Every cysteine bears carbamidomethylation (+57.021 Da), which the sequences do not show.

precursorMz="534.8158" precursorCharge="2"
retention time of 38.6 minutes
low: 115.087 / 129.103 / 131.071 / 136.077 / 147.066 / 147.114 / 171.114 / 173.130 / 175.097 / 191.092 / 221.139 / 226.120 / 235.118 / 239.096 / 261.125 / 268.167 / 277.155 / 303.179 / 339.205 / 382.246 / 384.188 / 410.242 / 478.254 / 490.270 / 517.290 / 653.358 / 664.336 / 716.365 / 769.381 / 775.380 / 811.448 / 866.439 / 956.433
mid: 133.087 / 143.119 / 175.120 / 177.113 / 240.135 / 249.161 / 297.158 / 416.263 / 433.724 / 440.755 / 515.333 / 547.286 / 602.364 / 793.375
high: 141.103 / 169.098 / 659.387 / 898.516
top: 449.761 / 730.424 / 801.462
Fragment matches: 449.76 y(9)²⁺ | 730.42 y(7) | 801.46 y(8) | 659.39 y(6) | 169.10 internal-PA | 141.10 internal-PA-CO | 898.52 y(9) | 240.14 internal-PAA | 143.12 a(2) | 602.36 y(5) | 297.16 internal-PAAG | 416.26 y(3) | 175.12 y(1) | 515.33 y(4) | 440.76 y(9)-H2O²⁺ | 382.25 a(5) | 268.17 b(3) | 410.24 b(5) | 171.11 b(2) | 339.21 b(4) | 303.18 y(2) | 384.19 internal-PAAGS
Best hit: GLPAAGSVLQR
Estimated confidence: secure
Modified residues: none; Formula: C46H81N15O14; Bond coverage: 9 of 10; From protein: Basic leucine zipper transcriptional factor ATF-like 3 (BATF3, Q9NR55); Taxon: Homo sapiens; Precursor neutral mass: 1067.617 Da

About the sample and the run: The analysed material came from Homo sapiens. Method used for fragmentation: HCD.